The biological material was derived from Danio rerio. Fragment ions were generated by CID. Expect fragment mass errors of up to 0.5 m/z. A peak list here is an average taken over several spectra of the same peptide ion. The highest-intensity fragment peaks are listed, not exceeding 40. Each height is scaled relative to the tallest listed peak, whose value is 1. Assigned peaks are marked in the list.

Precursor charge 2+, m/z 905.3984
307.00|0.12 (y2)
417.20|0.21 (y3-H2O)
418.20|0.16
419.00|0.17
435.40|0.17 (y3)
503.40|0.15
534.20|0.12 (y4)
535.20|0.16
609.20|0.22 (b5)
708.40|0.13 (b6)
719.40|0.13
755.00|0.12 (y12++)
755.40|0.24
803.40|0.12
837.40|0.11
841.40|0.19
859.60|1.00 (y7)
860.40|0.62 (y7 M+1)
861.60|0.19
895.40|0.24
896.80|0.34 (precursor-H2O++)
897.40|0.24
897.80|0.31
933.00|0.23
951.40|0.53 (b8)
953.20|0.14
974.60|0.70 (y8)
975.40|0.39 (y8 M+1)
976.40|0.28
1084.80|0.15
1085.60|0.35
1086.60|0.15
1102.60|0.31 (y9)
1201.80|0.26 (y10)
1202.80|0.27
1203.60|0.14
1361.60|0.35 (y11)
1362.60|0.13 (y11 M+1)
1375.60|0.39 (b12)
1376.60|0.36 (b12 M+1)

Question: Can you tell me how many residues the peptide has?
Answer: The peptide is 15 residues long.

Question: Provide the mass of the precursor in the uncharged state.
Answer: Using (m/z − 1.00728) × 2, the mass is 1808.782 Da.

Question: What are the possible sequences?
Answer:
1) SDVFC[Carbamidomethyl]VQDPNNVQC[Carbamidomethyl]K 99%